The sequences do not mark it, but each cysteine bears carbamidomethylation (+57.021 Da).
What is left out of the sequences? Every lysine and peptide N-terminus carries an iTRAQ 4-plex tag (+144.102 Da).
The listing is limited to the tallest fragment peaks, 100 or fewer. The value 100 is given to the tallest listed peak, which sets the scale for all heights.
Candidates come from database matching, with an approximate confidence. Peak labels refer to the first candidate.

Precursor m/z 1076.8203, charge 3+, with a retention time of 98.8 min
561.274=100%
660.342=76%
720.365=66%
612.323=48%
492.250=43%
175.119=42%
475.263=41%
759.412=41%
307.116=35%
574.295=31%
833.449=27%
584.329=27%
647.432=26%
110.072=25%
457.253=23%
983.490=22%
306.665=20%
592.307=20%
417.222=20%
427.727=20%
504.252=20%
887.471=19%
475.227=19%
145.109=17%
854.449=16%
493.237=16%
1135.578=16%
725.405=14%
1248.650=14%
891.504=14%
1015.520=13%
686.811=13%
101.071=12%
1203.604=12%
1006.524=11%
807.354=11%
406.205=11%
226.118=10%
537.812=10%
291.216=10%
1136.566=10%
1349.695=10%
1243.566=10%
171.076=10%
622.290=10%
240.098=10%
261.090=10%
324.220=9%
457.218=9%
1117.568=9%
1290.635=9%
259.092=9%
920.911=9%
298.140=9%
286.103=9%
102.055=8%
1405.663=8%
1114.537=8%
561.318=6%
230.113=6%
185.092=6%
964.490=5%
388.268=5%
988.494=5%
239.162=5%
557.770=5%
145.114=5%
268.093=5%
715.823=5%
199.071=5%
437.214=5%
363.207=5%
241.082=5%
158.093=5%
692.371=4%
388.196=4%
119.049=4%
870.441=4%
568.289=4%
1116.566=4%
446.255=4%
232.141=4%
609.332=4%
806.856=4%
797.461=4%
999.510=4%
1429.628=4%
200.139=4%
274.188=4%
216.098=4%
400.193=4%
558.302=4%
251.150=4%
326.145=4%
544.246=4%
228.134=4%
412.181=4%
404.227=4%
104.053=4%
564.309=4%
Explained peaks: y1 at 175.119, y4 at 417.222, y5 at 504.252, y6 at 561.274, y7 at 660.342, y8 at 759.412, y9 at 887.471, y10 at 1015.520, y11 at 1116.566, y12 at 1203.604, y13 at 1290.635, y14 at 1405.663, b3 at 404.227, b4 at 475.263, b5 at 612.323, b5++ at 306.665, b6 at 725.405, b6++ at 363.207, b7 at 854.449, b7++ at 427.727, b8 at 983.490, b8++ at 492.250, b9 at 1114.537, b9++ at 557.770, b10 at 1243.566, b10++ at 622.290, b11++ at 686.811, b12 at 1429.628, y1-NH3 at 158.093, y4-NH3 at 400.193, y6-NH3 at 544.246, y9-NH3 at 870.441, b4-H2O at 457.253, b14-H3PO4++ at 806.856, b16-H3PO4++ at 920.911, a5 at 584.329, internal-QV-CO at 200.139, internal-QV at 228.134, internal-TQ at 230.113, internal-EE-H2O at 241.082, internal-HL at 251.150, internal-EE at 259.092, internal-EM at 261.090, immonium Q at 101.071, immonium E at 102.055, immonium M at 104.053, immonium H at 110.072, intact tag at 145.109
Proposed peptides:
- ATSAHLEEMEEGNS(ph)LDSSTQQVVGSGGQR, probability 0.90
Mods: phosphorylation on S14 | Molecular formula: C123[13C]3H207N39[15N]O55PS | Calculated mass: 3227.4160 Da | Matched intensity: 60% | Cleavages seen: 22 of 28 | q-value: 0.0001 | Observed mass: 3227.439 Da

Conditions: Sample source (organism): Mus musculus. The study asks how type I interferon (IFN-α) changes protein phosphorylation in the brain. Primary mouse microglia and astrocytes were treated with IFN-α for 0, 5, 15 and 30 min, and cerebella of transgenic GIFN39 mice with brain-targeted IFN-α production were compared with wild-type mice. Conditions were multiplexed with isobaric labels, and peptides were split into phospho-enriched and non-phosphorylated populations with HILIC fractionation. Cleaved with trypsin. Acquisition was done on Q Exactive.